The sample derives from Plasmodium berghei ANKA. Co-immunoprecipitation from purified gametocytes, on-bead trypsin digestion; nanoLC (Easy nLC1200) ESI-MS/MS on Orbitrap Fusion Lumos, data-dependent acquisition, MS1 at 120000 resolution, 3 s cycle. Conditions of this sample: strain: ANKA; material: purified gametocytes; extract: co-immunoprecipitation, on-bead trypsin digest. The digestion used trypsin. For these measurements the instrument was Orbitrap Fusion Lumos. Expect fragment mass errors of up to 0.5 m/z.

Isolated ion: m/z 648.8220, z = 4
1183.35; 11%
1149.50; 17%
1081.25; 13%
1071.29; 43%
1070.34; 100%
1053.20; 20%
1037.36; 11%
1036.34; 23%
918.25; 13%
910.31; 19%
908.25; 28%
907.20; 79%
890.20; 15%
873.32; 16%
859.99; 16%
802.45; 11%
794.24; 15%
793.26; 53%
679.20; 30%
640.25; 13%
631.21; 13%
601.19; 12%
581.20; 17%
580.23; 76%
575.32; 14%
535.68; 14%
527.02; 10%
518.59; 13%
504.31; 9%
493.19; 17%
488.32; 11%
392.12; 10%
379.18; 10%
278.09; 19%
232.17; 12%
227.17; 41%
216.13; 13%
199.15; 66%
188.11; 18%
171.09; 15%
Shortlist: {"NTPPTM(ox)DTDGSYFLYSK(cam)LNVKK": "35%"}
Neutral mass: 2591.259 Da
Fragment matches:
216.13,b2
392.12,b4-18
488.32,y4
493.19,b5-18
518.59,y8^2+
575.32,y9^2+
601.19,y5
793.26,y20^3+ or y13-18^2+
802.45,y13^2+
859.99,y14^2+
873.32,y7
910.31,y15^2+
1036.34,y8
1037.36,y8 isotope
1053.20,b18^2+
1149.50,y9